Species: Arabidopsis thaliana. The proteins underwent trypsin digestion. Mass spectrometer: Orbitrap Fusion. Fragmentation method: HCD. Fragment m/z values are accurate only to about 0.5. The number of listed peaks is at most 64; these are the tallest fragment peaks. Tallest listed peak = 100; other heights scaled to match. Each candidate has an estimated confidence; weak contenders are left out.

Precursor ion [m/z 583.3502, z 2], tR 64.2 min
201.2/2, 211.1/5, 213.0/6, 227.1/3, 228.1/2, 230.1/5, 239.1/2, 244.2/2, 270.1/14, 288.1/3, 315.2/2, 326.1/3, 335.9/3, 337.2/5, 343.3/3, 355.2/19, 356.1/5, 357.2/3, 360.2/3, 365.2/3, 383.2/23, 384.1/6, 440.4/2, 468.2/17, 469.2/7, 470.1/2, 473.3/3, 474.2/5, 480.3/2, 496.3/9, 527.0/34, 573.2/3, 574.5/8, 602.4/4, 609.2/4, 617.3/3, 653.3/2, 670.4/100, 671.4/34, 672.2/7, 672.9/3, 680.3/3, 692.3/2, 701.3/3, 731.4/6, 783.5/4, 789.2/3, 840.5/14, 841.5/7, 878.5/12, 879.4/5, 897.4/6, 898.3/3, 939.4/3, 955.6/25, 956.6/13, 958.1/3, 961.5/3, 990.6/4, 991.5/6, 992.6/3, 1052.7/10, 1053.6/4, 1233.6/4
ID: LPDGLPVSVLR
Estimated confidence: 99%
Elemental formula: C53H92N14O15
Theoretical neutral mass: 1164.6867 Da
Error: -0.7 ppm
Bond coverage: 8 of 10
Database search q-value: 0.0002
Measured neutral mass: 1164.686 Da
Labelled peaks:
  211.1 b(2)
  270.1 y(2)-18
  288.1 y(2)
  326.1 b(3)
  355.2 a(4)
  365.2 b(4)-18
  383.2 b(4)
  384.1 b(4) iso1
  468.2 a(5)
  474.2 y(4)
  496.3 b(5)
  527.0 y(10)(2+)
  653.3 y(6)-17
  670.4 y(6)
  671.4 y(6) iso1
  692.3 b(7)
  783.5 y(7)
  840.5 y(8)
  841.5 y(8) iso1
  878.5 b(9)
  879.4 b(9) iso1
  955.6 y(9)
  956.6 y(9) iso1
  991.5 b(10)
  992.6 b(10) iso1
  1052.7 y(10)
  1053.6 y(10) iso1